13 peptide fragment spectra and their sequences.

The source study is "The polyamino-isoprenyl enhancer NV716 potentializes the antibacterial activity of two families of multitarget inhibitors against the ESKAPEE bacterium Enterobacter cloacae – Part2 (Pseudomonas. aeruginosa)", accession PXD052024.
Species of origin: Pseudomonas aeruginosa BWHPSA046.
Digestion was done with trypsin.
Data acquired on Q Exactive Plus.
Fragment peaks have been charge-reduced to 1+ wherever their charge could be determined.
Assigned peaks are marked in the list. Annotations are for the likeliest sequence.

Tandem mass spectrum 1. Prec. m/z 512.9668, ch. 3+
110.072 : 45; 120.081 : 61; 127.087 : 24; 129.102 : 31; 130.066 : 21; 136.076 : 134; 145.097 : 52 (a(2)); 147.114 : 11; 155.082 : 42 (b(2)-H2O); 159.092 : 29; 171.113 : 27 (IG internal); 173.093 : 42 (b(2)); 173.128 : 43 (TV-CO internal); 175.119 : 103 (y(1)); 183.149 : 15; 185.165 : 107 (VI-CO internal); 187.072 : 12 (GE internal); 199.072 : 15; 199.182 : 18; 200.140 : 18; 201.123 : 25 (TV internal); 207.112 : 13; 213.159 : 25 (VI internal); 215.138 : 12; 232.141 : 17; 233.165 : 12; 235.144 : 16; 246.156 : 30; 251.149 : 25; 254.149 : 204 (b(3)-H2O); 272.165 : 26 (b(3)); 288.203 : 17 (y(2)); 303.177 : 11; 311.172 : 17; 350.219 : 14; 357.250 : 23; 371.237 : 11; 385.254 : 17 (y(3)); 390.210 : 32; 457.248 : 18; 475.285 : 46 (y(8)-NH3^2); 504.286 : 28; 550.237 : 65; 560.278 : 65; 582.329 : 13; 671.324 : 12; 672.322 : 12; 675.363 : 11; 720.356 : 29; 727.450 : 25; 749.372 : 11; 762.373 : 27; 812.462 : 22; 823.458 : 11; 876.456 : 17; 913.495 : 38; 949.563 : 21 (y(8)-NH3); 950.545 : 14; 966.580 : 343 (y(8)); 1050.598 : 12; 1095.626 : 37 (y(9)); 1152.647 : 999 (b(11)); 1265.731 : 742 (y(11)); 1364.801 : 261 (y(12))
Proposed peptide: ATVIGEPTNLRPIR
Match confidence: high, 99%
Modified residues: none | Intensity explained: 75%

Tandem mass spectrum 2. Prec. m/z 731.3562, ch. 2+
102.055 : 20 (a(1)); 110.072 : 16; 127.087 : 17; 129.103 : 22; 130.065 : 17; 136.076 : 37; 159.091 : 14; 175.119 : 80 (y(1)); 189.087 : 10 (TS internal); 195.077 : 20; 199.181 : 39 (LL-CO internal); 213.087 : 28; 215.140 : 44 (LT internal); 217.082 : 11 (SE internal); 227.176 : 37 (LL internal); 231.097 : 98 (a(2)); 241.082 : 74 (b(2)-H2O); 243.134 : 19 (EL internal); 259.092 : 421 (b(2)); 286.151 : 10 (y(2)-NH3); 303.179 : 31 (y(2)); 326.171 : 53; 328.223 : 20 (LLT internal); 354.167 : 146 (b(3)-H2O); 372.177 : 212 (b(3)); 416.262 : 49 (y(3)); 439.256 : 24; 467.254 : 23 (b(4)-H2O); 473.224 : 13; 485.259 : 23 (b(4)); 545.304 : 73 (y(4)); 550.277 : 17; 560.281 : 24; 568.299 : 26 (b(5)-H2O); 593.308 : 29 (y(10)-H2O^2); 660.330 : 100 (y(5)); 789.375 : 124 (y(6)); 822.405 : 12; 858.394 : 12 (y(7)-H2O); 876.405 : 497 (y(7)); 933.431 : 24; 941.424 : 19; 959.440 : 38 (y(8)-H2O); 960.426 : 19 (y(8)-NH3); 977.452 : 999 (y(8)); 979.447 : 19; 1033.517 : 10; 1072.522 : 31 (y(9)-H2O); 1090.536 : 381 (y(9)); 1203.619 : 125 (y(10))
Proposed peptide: EELLTSEDELQR
Match confidence: high, 99%
Modified residues: none | Intensity explained: 91%

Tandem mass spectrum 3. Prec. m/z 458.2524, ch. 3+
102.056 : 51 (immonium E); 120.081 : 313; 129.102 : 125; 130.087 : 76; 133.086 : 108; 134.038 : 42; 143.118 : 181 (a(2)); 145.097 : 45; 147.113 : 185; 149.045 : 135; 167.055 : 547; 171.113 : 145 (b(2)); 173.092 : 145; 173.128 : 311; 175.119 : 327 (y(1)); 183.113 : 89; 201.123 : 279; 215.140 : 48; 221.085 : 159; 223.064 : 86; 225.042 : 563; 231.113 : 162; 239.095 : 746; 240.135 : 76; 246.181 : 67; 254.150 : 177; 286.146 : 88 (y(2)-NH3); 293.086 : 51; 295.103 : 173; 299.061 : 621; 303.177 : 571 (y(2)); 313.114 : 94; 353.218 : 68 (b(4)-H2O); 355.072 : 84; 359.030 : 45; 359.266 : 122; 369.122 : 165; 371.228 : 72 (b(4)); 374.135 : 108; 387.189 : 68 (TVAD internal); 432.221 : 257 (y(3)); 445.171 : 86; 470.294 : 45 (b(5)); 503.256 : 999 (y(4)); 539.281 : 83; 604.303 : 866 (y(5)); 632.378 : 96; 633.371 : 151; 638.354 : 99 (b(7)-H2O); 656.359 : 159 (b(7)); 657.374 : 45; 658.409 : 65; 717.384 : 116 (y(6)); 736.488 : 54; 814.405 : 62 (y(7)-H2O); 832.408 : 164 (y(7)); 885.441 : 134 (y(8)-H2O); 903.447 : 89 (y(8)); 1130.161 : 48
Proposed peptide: LGVTVADLTAEQR
Match confidence: high, 99%
Modified residues: none | Intensity explained: 41%

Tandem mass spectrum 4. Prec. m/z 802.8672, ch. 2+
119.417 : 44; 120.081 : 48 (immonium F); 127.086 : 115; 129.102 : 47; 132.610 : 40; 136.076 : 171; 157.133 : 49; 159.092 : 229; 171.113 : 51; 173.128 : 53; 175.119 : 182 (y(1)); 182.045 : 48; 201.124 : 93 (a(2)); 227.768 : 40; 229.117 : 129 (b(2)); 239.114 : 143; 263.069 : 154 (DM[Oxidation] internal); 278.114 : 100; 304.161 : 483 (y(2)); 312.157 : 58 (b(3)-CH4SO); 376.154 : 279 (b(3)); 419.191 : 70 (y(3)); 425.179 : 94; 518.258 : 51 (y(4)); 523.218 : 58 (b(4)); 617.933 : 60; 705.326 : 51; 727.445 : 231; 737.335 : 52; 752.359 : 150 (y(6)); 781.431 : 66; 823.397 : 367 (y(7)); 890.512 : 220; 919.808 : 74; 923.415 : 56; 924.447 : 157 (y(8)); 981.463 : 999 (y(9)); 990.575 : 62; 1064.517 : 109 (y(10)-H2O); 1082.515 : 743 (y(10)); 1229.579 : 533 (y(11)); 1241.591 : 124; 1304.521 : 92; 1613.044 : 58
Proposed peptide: IDM[Oxidation]FTGTASFVDER
Match confidence: high, 99%
Modified residues: oxidation on M3 | Intensity explained: 66%

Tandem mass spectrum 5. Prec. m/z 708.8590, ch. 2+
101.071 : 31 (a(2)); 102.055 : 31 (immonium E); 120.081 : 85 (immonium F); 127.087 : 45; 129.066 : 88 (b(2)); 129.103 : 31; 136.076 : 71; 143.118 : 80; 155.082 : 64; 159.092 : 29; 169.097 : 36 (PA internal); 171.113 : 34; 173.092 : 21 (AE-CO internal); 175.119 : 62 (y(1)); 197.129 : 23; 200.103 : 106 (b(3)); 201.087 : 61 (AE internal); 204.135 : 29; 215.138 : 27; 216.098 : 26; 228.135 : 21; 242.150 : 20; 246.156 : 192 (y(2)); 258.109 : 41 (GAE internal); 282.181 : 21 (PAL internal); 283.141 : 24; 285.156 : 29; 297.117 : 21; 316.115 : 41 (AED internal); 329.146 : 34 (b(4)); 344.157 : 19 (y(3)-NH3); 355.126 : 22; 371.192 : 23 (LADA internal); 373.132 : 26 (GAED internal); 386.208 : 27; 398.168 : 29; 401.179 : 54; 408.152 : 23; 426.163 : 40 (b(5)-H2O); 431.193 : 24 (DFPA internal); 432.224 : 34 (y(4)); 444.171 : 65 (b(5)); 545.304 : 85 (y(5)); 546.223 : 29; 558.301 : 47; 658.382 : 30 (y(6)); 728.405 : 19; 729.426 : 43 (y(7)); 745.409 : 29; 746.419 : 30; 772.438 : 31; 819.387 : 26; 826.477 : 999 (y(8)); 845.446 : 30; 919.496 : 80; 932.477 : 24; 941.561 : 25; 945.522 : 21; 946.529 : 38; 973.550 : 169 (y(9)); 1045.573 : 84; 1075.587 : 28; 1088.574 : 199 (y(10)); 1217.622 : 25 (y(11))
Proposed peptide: AGAEDFPALLADAR
Match confidence: high, 99%
Modified residues: none | Intensity explained: 67%

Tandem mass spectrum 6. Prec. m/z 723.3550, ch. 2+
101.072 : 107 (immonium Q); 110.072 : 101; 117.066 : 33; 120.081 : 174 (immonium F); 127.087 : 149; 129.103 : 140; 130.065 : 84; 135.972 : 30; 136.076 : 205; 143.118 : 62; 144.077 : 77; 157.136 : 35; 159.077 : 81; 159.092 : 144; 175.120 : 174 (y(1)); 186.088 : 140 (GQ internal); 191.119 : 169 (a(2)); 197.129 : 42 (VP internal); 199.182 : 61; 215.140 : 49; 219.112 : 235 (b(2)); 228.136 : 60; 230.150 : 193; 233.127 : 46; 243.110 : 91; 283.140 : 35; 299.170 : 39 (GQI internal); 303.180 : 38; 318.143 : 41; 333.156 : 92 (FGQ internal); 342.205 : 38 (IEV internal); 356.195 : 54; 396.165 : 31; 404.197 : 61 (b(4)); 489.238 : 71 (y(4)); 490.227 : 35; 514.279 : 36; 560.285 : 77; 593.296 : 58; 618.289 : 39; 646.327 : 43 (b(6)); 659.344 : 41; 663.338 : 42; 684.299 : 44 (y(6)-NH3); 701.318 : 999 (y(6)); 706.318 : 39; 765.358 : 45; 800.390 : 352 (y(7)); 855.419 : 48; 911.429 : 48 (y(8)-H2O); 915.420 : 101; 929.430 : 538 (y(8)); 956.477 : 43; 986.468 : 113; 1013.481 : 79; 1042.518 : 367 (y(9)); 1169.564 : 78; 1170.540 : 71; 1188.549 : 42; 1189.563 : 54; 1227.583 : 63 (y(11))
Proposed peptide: AFGQIEVPDENAR
Match confidence: high, 99%
Modified residues: none | Intensity explained: 57%

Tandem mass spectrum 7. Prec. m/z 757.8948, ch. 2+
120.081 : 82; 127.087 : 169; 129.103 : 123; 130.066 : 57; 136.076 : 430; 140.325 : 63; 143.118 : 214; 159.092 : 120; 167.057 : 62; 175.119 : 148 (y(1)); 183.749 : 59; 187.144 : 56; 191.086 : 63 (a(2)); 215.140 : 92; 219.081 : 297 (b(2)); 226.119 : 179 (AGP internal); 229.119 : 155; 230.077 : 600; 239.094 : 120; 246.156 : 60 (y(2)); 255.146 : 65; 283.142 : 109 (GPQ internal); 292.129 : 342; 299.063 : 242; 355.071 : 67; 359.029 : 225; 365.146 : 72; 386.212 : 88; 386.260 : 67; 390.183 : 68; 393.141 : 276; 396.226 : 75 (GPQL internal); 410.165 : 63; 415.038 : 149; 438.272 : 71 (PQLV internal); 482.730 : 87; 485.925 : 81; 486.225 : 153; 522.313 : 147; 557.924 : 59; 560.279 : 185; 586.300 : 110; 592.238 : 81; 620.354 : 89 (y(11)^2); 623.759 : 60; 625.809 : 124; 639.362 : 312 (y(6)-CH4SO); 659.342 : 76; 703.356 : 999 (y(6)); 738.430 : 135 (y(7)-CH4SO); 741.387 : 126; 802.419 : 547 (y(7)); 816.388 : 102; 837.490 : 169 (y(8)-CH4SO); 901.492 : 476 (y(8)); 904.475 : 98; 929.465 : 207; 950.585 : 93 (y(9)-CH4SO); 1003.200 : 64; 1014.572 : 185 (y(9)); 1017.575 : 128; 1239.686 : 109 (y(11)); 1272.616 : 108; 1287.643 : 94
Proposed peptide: M[Oxidation]AGPQLVVPVM[Oxidation]NAR
Match confidence: high, 99%
Modified residues: oxidation on M1 and oxidation on M11 | Intensity explained: 40%

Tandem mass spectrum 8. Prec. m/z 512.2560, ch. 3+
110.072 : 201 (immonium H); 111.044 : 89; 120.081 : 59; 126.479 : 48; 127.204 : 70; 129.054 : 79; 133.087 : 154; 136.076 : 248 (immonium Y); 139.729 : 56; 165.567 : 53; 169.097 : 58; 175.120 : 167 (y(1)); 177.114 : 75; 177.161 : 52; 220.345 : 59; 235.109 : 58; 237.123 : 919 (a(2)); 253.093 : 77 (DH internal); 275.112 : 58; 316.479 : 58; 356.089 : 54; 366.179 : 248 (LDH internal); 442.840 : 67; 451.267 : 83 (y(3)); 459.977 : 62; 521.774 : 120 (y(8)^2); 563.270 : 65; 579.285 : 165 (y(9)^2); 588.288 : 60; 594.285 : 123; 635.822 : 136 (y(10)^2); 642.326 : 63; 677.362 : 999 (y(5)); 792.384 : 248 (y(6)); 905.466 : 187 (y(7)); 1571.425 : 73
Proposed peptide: TYLDHLDPEYLR
Match confidence: high, 99%
Modified residues: none | Intensity explained: 70%

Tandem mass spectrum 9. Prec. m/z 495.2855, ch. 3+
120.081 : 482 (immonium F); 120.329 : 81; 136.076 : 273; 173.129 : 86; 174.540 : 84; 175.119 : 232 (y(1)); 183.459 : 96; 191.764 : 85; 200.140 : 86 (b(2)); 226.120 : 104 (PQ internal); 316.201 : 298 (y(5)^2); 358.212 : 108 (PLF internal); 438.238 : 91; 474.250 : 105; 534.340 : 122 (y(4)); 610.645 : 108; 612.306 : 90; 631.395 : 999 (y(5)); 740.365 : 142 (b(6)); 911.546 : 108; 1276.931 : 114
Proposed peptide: KAWPQELPLFVR
Match confidence: fairly high, 90%
Modified residues: none | Intensity explained: 66%

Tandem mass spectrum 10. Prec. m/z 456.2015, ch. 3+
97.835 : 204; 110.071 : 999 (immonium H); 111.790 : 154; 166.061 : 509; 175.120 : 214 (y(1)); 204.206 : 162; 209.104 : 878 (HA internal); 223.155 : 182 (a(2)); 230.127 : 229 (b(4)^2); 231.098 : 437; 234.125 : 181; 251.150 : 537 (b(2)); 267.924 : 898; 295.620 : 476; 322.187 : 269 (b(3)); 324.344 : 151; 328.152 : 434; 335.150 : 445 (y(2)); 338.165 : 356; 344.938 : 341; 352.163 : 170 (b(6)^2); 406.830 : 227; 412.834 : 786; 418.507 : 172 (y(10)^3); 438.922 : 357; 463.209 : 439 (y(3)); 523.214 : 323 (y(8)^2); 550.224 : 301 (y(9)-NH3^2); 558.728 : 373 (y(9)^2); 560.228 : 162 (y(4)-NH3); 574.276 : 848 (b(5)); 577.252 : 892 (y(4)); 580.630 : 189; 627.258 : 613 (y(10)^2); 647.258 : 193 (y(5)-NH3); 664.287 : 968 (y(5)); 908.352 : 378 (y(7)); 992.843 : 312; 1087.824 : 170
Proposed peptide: LHAHDESNQC[Carbamidomethyl]R
Match confidence: high, 99%
Modified residues: carbamidomethylation on C10 | Intensity explained: 60%

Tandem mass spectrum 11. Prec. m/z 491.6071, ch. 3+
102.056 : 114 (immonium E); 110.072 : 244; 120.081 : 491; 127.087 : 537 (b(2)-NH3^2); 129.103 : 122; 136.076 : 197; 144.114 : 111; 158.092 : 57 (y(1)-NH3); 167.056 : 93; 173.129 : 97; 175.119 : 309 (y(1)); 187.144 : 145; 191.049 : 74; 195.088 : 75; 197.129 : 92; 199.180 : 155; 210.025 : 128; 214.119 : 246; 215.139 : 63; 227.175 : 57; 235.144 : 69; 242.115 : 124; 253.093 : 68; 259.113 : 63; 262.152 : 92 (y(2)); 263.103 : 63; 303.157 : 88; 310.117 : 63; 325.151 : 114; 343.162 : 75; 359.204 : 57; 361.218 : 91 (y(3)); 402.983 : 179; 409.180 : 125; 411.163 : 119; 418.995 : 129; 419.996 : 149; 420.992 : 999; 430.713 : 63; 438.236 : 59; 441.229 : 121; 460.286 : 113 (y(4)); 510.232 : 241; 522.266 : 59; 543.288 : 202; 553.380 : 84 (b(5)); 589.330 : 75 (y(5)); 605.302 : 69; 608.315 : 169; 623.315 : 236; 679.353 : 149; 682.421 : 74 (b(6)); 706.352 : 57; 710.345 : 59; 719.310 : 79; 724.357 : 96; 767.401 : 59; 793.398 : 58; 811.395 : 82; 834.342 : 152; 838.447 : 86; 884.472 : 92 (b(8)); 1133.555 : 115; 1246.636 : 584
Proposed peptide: RLILGESDEVVSR
Match confidence: high, 99%
Modified residues: none | Intensity explained: 18%

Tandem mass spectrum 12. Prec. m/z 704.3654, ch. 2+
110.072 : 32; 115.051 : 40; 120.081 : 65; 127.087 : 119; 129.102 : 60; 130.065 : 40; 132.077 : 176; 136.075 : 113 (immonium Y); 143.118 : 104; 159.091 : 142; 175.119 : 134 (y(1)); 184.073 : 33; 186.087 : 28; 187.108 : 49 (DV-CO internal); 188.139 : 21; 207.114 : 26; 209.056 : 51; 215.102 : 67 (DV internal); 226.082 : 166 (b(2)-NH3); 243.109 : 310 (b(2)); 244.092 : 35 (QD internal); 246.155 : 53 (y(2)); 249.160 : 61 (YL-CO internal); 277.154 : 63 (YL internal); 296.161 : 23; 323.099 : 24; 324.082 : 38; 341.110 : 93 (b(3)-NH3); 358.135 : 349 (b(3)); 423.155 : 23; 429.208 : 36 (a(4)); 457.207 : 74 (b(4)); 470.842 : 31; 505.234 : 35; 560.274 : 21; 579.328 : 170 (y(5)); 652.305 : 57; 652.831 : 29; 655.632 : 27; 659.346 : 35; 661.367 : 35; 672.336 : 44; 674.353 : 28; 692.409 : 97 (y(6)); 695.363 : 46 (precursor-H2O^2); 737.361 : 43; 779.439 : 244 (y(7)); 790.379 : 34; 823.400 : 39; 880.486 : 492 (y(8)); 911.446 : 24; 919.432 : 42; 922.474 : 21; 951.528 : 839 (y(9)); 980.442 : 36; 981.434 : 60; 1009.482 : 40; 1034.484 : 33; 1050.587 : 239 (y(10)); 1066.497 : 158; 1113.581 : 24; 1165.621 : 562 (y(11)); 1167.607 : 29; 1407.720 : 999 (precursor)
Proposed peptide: NQDVATSLGYLAR
Match confidence: high, 99%
Modified residues: none | Intensity explained: 73%

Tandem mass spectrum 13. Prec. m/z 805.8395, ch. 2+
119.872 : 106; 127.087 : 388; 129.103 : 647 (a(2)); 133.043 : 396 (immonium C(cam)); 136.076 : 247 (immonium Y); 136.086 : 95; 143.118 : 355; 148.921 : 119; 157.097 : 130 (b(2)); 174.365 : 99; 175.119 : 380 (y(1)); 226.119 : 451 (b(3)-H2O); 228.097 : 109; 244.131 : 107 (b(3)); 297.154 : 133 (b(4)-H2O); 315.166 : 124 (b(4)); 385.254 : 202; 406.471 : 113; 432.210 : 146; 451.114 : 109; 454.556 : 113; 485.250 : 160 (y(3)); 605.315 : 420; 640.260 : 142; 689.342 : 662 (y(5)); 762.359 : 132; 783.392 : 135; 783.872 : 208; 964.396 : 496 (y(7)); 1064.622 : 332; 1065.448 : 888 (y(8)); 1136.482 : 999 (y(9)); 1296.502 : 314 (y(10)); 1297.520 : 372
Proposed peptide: GVSAC[Carbamidomethyl]ATC[Carbamidomethyl]DGFFYR
Match confidence: high, 99%
Modified residues: carbamidomethylation on C5 and carbamidomethylation on C8 | Intensity explained: 62%